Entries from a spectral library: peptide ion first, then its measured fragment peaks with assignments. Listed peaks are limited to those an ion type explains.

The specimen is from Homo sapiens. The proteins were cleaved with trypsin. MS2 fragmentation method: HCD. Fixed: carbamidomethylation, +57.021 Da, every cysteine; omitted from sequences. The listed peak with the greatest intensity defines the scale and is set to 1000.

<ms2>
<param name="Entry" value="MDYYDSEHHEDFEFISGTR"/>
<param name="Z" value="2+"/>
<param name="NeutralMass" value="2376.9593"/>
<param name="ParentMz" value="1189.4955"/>
<mzs>110.07 136.08 175.12 247.08 275.12 276.17 279.10 299.14 327.14 333.19 354.14 410.14 420.22 442.16 519.20 533.31 557.19 669.31 680.37 688.23 737.84 775.26 809.41 836.88 845.88 886.28 903.39 904.30 956.48 984.93 1013.37 1041.36 1057.45 1066.46 1071.52 1150.43 1178.43 1180.49 1182.53 1200.55 1307.47 1337.62 1422.49 1474.67 1690.73 1698.61 1805.80 1806.79</mzs>
<intensities>63 203 124 121 50 30 45 40 43 142 58 140 402 52 33 171 32 170 445 115 330 40 145 45 615 45 329 92 670 121 225 365 58 832 505 124 303 635 132 619 177 1000 267 501 124 128 53 64</intensities>
<annotation>"immonium H" "immonium Y" "y1" "b2" "internal-HH" "y2" "internal-DY" "internal-YY-CO" "internal-YY" "y3" "internal-SEH" "b3" "y4" "internal-DYY" "internal-HHED" "y5" "internal-DYYD" "y11 2+" "y6" "b5" "y12 2+" "b6" "y7" "y14-H2O 2+" "y14 2+" "b7-H2O" "y15 2+" "b7" "y8" "y16 2+" "a8" "b8" "y17-H2O 2+" "y17 2+" "y9" "a9" "b9" "parent-H2O 2+" "y10-H2O" "y10" "b10" "y11" "b11" "y12" "y14" "b13" "y15" "y15 iso1"</annotation>
</ms2>
Match confidence: 0.99

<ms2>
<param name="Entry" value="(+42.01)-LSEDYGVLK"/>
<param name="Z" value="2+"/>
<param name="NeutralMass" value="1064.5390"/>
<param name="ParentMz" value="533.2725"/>
<mzs>102.05 128.11 129.10 130.09 136.07 147.11 189.09 215.14 217.08 225.12 242.19 243.13 260.20 320.16 332.11 336.12 359.27 372.18 416.28 435.19 465.16 487.21 579.35 694.37 823.42 910.45</mzs>
<intensities>28 1000 85 43 45 127 27 147 19 85 18 69 128 19 18 32 33 23 85 39 41 36 112 122 221 392</intensities>
<annotation>"immonium E" "a1" "y1-H2O" "y1-NH3" "immonium Y" "y1" "internal-SE-CO" "a2" "internal-SE" "b2-H2O" "y2-H2O" "b2" "y2" "internal-YGV" "internal-SED" "internal-DYG" "y3" "b3" "y4" "internal-DYGV" "internal-EDYG" "b4" "y5" "y6" "y7" "y8"</annotation>
</ms2>
Match confidence: 0.99

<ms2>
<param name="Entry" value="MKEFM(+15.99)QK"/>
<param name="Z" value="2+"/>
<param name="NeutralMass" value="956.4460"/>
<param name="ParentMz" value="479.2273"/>
<mzs>104.05 129.10 130.09 147.11 243.12 257.16 258.14 260.14 275.17 358.21 371.18 389.19 405.19 413.71 422.21 424.15 447.23 569.27 634.32 680.30 698.31 762.41 826.41</mzs>
<intensities>332 1000 61 123 39 37 46 78 74 40 35 41 91 319 82 40 118 168 245 109 419 102 210</intensities>
<annotation>"immonium M" "y1-H2O" "y1-NH3" "y1" "b2-NH3" "y2-H2O" "y2-NH3" "b2" "y2" "y3-CH4SO" "b3-H2O" "b3" "y6-NH3 2+" "y6 2+" "y3" "internal-EFM(+15.99)" "parent-CH4SO 2+" "y4" "y5-CH4SO" "y5-H2O" "y5" "y6-CH4SO" "y6"</annotation>
</ms2>
Match confidence: 0.99